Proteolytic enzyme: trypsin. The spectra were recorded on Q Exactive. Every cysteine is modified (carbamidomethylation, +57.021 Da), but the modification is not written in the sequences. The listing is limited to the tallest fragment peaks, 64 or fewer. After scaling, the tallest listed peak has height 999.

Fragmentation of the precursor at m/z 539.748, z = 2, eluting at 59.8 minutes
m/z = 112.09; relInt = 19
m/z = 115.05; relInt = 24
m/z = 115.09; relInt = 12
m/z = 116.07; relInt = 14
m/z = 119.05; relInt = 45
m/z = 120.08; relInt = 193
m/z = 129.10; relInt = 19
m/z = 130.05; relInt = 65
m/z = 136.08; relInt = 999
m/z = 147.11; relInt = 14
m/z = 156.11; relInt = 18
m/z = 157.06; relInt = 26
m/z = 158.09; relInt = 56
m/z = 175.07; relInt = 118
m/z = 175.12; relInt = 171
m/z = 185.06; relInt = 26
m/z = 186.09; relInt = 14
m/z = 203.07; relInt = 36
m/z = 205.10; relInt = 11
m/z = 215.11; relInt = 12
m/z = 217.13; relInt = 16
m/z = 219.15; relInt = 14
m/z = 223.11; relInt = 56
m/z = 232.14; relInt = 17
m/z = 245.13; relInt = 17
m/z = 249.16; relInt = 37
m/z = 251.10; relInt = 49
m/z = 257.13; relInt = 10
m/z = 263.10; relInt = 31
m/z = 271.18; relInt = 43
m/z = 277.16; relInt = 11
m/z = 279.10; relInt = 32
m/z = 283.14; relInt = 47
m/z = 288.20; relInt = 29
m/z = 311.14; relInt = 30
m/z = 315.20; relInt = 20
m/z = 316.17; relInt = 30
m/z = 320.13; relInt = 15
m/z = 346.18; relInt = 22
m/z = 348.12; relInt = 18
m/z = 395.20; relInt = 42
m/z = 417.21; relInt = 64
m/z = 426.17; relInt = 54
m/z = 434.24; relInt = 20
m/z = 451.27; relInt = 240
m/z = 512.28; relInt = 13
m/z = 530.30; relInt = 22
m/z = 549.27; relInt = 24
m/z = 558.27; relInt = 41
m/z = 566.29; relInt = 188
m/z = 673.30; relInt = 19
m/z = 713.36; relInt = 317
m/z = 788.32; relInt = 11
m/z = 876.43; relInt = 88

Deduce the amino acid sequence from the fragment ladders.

The precursor ion at m/z 539.748 carries charge 2+, so its neutral mass is 1077.481 Da.

y-ion series, C-terminus onward, starting at 19.018 (water plus a proton):
y1 175.12: +156.10 = R
y2 288.20: +113.08 = L/I
y3 451.27: +163.07 = Y
y4 566.29: +115.02 = D
y5 713.36: +147.07 = F
y6 876.43: +163.07 = Y
Remaining mass between the last y ion and MH+: 202.06 = perhaps A + M, or D + S (order unknown)

Reading, N- to C-terminus: [202.06 Da]YFDYLR (unresolved stretches are given as masses). L = Leu or Ile.

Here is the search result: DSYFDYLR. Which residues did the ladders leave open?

202.06 Da is DS, whose residues add up to 202.059.
Whole peptide: calculated 1077.477 Da, measured 1077.481.

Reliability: 0.99
Fragment assignments: 112.09 -> Imm-R-17, 120.08 -> Imm-F, 136.08 -> Imm-Y, 158.09 -> y_1-17, 175.07 -> a_2, 175.12 -> y_1, 185.06 -> b_2-18, 203.07 -> b_2, 223.11 -> internal SY-28, 249.16 -> internal YL-28, 251.10 -> internal SY, 263.10 -> internal FD, 271.18 -> y_2-17, 277.16 -> internal YL, 279.10 -> internal DY, 283.14 -> internal YF-28, 288.20 -> y_2, 311.14 -> internal YF, 348.12 -> b_3-18, 426.17 -> internal YFD, 434.24 -> y_3-17, 451.27 -> y_3, 549.27 -> y_4-17, 566.29 -> y_4, 713.36 -> y_5, 876.43 -> y_6
Another precursor seems to contribute: TPFAIINADDYYGR (3+, m/z 539.26): 232.14 -> y_2, 346.18 -> b_3, 395.20 -> y_3, 417.21 -> b_4, 530.30 -> b_5, 558.27 -> y_4, 673.30 -> y_5, 788.32 -> y_6